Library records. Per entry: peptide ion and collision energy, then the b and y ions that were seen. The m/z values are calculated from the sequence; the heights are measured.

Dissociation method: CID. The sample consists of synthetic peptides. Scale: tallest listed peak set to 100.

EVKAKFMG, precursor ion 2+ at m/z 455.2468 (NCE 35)
207.080 11 y2
229.118 4 b2
277.144 1 y5 2+
278.676 8 b5 2+
341.191 24 y6 2+
352.211 2 b6 2+
354.148 7 y3
357.213 2 b3
390.725 100 y7 2+
417.731 6 b7 2+
428.250 2 b4
482.243 9 y4
553.280 28 y5
556.345 3 b5
681.375 27 y6
703.414 4 b6

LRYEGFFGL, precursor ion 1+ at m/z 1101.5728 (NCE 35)
433.256 3 b3
562.298 39 b4
619.320 3 b5
766.388 3 b6
832.388 3 y7
913.457 8 b7
970.478 13 b8
988.489 100 y8

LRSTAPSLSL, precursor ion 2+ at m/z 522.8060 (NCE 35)
219.134 28 y2
270.192 2 b2
332.218 4 y3
357.224 2 b3
413.743 17 b8 2+
457.259 100 b9 2+
466.264 1 y9 2+
516.303 33 y5
529.309 35 b5
587.340 2 y6
626.362 2 b6
713.394 8 b7
775.420 2 y8
826.478 60 b8
913.510 9 b9

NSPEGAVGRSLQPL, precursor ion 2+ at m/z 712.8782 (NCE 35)
229.155 32 y2
357.213 4 y3
428.178 3 b4
485.199 3 b5
499.293 2 y10 2+
556.236 3 b6
557.329 2 y5
598.805 27 b12 2+
612.341 73 y12 2+
647.331 15 b13 2+
655.305 7 b7
770.452 22 y7
868.427 5 b9
869.520 12 y8
940.557 2 y9
955.459 3 b10
997.579 6 y10
1068.543 14 b11
1196.602 100 b12
1223.674 2 y12

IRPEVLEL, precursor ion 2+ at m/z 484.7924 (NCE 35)
248.648 2 b4 2+
261.145 10 y2
270.192 14 b2
354.724 10 b6 2+
374.229 9 y3
419.245 100 b7 2+
428.250 14 y7 2+
473.297 3 y4
496.288 2 b4
595.356 20 b5
699.392 20 y6
708.440 38 b6
837.483 38 b7
855.493 2 y7

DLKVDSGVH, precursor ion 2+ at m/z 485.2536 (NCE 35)
156.077 17 y1
229.118 2 b2
255.145 1 y2
312.167 2 y3
357.213 4 b3
371.198 50 y7 2+
399.199 34 y4
427.740 100 y8 2+
456.282 17 b4
514.226 26 y5
571.309 23 b5
613.294 61 y6
715.362 1 b7
741.389 12 y7
814.430 16 b8

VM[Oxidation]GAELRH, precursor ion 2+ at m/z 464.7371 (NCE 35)
156.077 12 y1
247.111 22 b2
304.133 4 b3
312.178 9 y2
313.174 2 y5 2+
341.685 7 y6 2+
375.170 7 b4
387.202 5 b7 2+
415.203 73 y7 2+
425.262 18 y3
504.212 5 b5
554.305 17 y4
617.296 2 b6
625.342 5 y5
682.363 100 y6
773.397 23 b7
829.398 2 y7

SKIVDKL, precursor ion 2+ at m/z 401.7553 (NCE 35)
132.102 7 y1
216.134 45 b2
260.197 20 y2
294.192 3 y5 2+
329.218 24 b3
336.208 16 b6 2+
358.239 9 y6 2+
375.224 15 y3
428.287 11 b4
474.292 43 y4
543.314 23 b5
587.376 100 y5
671.409 21 b6

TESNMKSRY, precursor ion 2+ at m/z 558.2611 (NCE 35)
231.098 10 b2
318.130 3 b3
338.182 5 y2
342.679 2 y5 2+
399.700 6 y6 2+
425.214 29 y3
432.173 3 b4
443.216 100 y7 2+
467.724 36 b8 2+
507.737 9 y8 2+
553.309 13 y4
563.213 3 b5
684.350 14 y5
691.308 2 b6
778.340 2 b7
798.393 10 y6
885.425 28 y7

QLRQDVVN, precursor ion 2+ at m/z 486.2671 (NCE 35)
232.129 32 y2
242.150 2 b2
321.172 2 b5 2+
331.198 3 y3
370.706 35 b6 2+
398.251 5 b3
420.240 86 b7 2+
422.238 3 y7 2+
446.225 2 y4
526.310 2 b4
574.283 2 y5
641.337 5 b5
730.384 9 y6
740.405 69 b6
839.473 100 b7

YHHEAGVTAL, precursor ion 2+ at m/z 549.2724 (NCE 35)
203.139 4 y2
301.130 3 b2
304.187 7 y3
397.683 2 b7 2+
448.206 21 b8 2+
483.725 100 b9 2+
531.314 3 y6
567.231 1 b4
638.268 4 b5
695.290 1 b6
794.358 22 b7
797.415 3 y8
895.406 6 b8
966.443 2 b9